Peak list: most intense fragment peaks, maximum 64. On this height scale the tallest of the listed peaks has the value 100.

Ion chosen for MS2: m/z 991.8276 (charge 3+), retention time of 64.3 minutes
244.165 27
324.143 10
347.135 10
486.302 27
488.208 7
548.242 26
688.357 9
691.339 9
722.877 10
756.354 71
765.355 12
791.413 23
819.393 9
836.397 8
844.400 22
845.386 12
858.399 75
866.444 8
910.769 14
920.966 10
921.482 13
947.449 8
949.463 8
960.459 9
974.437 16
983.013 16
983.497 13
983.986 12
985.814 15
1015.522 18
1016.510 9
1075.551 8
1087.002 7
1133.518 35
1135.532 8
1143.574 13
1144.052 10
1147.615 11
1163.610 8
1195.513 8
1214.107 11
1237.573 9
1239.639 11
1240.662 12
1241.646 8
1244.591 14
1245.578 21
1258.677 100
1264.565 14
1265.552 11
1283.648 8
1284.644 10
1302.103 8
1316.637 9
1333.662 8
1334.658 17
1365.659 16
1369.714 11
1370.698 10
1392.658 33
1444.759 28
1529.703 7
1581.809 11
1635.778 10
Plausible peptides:
* RFEDATVQADMKHWPFNVISDGGKPK (90%)
Modified residues: none | Calculated monoisotopic mass: 2972.4603 Da | Mass error: +0.2 ppm | Cleavages seen: 12 of 25 | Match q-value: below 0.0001 | Precursor neutral mass: 2972.461 Da
Ions assigned: 1258.677 y_12 | 858.399 b_14²⁺ | 756.354 b_13-H2O²⁺ | 1133.518 b_10 | 1392.658 b_12 | 1444.759 y_13 | 244.165 y_2 | 486.302 y_5 | 548.242 b_4 | 791.413 y_14²⁺ | 1365.659 b_24²⁺ | 985.814 prec-H2O³⁺ | 1244.591 b_21²⁺ | 1264.565 b_11 | 1143.574 b_19²⁺ | 1240.662 y_12-H2O | 765.355 b_13²⁺ | 1581.809 y_14 | 920.966 y_16²⁺ | 324.143 internal-HW | 722.877 y_13²⁺ | 819.393 b_7 | 688.357 y_7 | 1241.646 y_12-NH3 | 947.449 b_8 | 1087.002 b_18²⁺ | 1529.703 b_13

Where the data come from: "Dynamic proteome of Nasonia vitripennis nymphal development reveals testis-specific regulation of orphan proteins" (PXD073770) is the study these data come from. The analysed material came from Nasonia vitripennis. Cleavage enzyme: trypsin. MS used: Q Exactive HF.